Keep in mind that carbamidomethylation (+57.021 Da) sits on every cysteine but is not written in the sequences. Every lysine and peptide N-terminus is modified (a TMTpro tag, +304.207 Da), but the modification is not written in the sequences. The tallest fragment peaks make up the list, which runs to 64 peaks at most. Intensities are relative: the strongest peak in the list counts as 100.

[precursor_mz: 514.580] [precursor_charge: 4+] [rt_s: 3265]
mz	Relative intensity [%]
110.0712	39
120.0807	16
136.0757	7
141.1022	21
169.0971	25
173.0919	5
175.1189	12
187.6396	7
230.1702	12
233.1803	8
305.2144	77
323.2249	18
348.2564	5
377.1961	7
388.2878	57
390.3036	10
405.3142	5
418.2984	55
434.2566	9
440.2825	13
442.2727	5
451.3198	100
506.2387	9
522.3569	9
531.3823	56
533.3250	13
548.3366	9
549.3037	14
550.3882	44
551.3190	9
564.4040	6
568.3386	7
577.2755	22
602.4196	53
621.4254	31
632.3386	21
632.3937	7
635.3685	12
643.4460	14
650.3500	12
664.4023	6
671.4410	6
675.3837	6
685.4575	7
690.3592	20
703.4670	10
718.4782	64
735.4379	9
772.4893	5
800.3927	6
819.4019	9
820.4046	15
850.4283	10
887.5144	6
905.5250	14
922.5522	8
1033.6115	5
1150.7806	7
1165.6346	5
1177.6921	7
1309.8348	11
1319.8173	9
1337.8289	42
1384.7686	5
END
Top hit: LIATSDKPAVK (99%)
Mods: only the fixed ones
Chemical formula: C75[13C]21H166N16[15N]6O25
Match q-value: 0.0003
Species: Rattus norvegicus
Order not fixed by the main ion series: S5-D6
Ion assignments:
int. PA-CO	141.10
int. PA	169.10
int. AT	173.09
cleaved tag	305.21
a1	390.30
b1	418.30
y1	451.32
b2	531.38
int. DK	548.34
y2	550.39
b3	602.42
y3	621.43
int. SDK	635.37
b4-H2O	685.46
b4	703.47
y4	718.48
b5-H2O	772.49
b6-H2O	887.51
b6	905.53
y5	1150.78
a7	1309.83
b7-H2O	1319.82
b7	1337.83

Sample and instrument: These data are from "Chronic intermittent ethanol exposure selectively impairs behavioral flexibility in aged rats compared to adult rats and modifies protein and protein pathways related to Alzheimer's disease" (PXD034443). This sample is of Rattus norvegicus origin. Experimental condition: material: hippocampus; time: aged (70 weeks old at start); tmt mix: ethanol gavage and water gavage rats; fraction: 18. Peptides were generated by digestion with trypsin. The measurements were made on Q Exactive HF.